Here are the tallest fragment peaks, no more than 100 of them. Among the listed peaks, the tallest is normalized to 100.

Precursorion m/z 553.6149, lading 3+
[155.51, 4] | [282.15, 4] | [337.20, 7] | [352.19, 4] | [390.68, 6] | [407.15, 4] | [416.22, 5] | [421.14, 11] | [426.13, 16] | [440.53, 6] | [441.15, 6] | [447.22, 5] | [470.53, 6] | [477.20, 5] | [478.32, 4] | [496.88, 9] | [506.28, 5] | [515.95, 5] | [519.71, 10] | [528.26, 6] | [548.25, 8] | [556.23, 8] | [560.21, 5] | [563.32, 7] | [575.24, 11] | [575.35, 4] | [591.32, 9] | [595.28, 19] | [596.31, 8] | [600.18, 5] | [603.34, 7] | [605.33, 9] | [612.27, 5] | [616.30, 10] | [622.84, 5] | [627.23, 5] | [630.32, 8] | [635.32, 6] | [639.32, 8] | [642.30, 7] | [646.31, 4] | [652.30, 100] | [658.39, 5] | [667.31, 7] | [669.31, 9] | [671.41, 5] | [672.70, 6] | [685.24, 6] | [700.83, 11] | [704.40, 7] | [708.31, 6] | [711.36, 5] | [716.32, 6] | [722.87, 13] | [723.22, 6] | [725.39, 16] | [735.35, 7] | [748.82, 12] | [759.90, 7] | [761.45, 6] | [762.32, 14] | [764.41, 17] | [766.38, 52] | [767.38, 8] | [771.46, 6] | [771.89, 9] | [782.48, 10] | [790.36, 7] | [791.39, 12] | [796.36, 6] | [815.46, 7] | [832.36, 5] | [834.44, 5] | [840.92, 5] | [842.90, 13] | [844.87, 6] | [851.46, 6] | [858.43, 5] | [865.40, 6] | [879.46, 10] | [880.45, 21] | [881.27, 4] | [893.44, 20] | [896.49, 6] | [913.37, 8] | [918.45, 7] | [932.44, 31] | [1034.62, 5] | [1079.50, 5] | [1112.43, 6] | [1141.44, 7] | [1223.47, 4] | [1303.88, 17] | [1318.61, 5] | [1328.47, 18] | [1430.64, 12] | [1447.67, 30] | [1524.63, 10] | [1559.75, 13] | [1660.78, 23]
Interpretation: VIKDFM[Dioxidation]IQGGDFTR - 40%
Observed mass: 1657.823 Da
Matched peaks: y6 at 652.30, b6 at 766.38, y8 at 893.44, y5 at 595.28, int DFM[Dioxidation] at 426.13, y13 at 1559.75, b7 at 879.46, b5 at 603.34, y7(2+) at 390.68, a7 at 851.46, y8(2+) at 447.22, a5 at 575.35

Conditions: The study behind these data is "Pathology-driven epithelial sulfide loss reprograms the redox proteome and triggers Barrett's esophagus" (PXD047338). Sample source (organism): Homo sapiens. Proteolysis: trypsin. The spectra were recorded on timsTOF Pro 2.